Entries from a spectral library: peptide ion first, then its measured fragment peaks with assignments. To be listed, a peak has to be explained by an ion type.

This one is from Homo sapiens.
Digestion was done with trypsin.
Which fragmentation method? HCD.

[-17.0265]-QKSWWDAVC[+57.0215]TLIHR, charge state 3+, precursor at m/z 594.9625
<pre>
#1 101.071(7%) "Q immonium"
#2 110.072(22%) "H immonium"
#3 133.043(37%) "C(cam) immonium"
#4 159.091(32%) "W immonium"
#5 175.119(64%) "y1"
#6 187.073(6%) "int. DA"
#7 222.123(15%) "b2-H2O"
#8 240.134(33%) "b2"
#9 246.123(12%) "int. SW-CO"
#10 251.150(6%) "int. IH"
#11 274.118(18%) "int. SW"
#12 295.150(12%) "y2-NH3"
#13 302.113(9%) "int. WD"
#14 309.155(9%) "b3-H2O"
#15 312.177(39%) "y2"
#16 327.167(13%) "b3"
#17 373.151(10%) "int. WDA"
#18 400.215(13%) "y6++"
#19 425.261(56%) "y3"
#20 485.252(11%) "a4"
#21 513.245(14%) "b4"
#22 538.346(46%) "y4"
#23 639.393(67%) "y5"
#24 671.328(8%) "a5"
#25 699.318(9%) "b5"
#26 782.399(9%) "y6-NH3"
#27 799.424(100%) "y6"
#28 814.350(22%) "b6"
#29 867.375(6%) "b7-H2O"
#30 885.388(18%) "b7"
#31 898.494(17%) "y7"
#32 969.531(11%) "y8"
#33 1084.560(12%) "y9"
</pre>
Estimated probability: 99%

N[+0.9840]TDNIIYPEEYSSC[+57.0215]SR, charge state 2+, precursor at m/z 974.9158
<pre>
#1 136.076(4%) "Y immonium"
#2 175.119(11%) "y1"
#3 189.088(9%) "a2"
#4 199.071(5%) "b2-H2O"
#5 200.139(6%) "int. NI-CO"
#6 202.082(4%) "int. DN-CO"
#7 217.082(9%) "b2"
#8 227.103(7%) "int. PE"
#9 228.134(4%) "int. NI"
#10 230.077(10%) "int. DN"
#11 314.098(9%) "b3-H2O"
#12 331.127(3%) "int. TDN"
#13 332.110(13%) "b3"
#14 343.161(10%) "int. DNI"
#15 356.146(10%) "int. PEE"
#16 418.158(5%) "a4"
#17 422.179(4%) "y3"
#18 428.141(7%) "b4-H2O"
#19 429.125(19%) "b4-NH3"
#20 444.207(9%) "int. TDNI"
#21 446.151(24%) "b4"
#22 519.209(7%) "int. YPEE"
#23 531.241(14%) "a5"
#24 541.223(4%) "b5-H2O"
#25 542.209(26%) "b5-NH3"
#26 559.236(32%) "b5"
#27 596.244(4%) "y5"
#28 644.328(4%) "a6"
#29 672.320(5%) "b6"
#30 759.311(16%) "y6"
#31 888.353(12%) "y7"
#32 1017.392(7%) "y8"
#33 1096.434(5%) "y9-H2O"
#34 1097.423(6%) "y9-NH3"
#35 1114.448(100%) "y9"
#36 1259.497(3%) "y10-H2O"
#37 1277.509(50%) "y10"
#38 1390.597(32%) "y11"
#39 1503.675(3%) "y12"
</pre>
Estimated probability: 99%